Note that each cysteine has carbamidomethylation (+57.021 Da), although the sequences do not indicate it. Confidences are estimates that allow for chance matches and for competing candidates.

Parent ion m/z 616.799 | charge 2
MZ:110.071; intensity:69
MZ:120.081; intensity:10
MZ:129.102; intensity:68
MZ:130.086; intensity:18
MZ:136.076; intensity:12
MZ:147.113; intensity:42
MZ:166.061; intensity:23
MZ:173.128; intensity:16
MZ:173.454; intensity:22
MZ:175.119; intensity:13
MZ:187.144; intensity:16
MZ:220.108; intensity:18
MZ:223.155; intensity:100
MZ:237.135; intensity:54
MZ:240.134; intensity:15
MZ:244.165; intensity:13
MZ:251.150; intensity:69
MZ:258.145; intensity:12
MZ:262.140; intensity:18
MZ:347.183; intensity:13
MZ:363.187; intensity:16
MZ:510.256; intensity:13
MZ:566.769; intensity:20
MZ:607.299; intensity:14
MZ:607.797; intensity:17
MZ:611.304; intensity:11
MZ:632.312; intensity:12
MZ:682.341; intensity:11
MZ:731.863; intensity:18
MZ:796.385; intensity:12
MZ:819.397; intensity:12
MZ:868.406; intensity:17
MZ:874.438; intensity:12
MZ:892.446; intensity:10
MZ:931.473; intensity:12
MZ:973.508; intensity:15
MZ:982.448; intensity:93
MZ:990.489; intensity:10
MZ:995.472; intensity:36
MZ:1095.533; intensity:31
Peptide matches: {"HINGEATFTDK": "99%"}
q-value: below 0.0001
Protein match: Uncharacterized protein (SMUL_1846, A0AA86ALV3)
Position in protein: 43-53
Protein's organism: Sulfurospirillum multivorans
Labelled peaks:
110.071 → Imm-H
120.081 → Imm-F
129.102 → y1-18
130.086 → y1-17
147.113 → y1
223.155 → a2
251.150 → b2
262.140 → y2
347.183 → b3-18
363.187 → y3
510.256 → y4
607.797 → parent-18^2+
611.304 → y5
682.341 → y6
868.406 → y8
982.448 → y9
1095.533 → y10

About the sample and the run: Species in the dataset: Sulfurospirillum multivorans and Sulfurospirillum cavolei NBRC 109482. Experimental condition: material: cells; extract: crude extract, short SDS gel cleanup. The proteins were cleaved with trypsin. The peptide ions were fragmented by HCD; the mass spectrometer was Orbitrap Fusion.